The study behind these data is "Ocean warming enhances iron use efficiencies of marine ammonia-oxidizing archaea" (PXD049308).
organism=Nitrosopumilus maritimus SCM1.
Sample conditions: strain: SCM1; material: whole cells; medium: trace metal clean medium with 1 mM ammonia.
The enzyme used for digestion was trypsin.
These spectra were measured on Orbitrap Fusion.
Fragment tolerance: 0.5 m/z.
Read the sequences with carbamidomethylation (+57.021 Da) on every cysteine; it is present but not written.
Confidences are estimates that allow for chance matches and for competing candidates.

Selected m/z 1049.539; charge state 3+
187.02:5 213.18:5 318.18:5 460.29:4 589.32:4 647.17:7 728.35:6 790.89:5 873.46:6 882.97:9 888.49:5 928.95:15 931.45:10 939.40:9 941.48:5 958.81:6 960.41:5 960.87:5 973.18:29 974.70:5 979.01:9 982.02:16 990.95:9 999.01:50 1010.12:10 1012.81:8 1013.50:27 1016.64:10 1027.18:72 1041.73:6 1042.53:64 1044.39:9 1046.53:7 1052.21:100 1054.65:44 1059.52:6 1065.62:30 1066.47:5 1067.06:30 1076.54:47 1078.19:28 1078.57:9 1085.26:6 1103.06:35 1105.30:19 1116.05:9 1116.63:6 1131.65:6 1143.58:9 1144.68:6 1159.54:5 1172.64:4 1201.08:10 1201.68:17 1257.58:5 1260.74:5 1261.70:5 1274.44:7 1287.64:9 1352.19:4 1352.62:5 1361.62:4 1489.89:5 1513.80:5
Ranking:
- KLTDDSDVGLVLVSDDITESINDELTALR - 90%
PTMs: none
Elemental formula: C133H224N34O53
Share of listed intensity explained: 17%
Cleavages seen: 5 of 28
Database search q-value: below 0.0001
Protein match: Vacuolar H+transporting two-sector ATPase F subunit (Nmar_1080, A9A4J8)
Protein positions: 37-65
Species: Nitrosopumilus maritimus
Precursor neutral mass: 3145.595 Da
Order not shown by the fragments: K1-V11, L12-I17, S20-L25, T26-R29
Labelled peaks:
  460.29 y_4
  1131.65 y_10
  1260.74 y_11
  1361.62 y_12
  1143.58 b_11
  931.45 y_8 or b_9
  1044.39 y_9 or b_10
  1052.21 y_19^2 or b_20^2
  1287.64 y_24^2 or b_24^2
  1144.68 b_11+i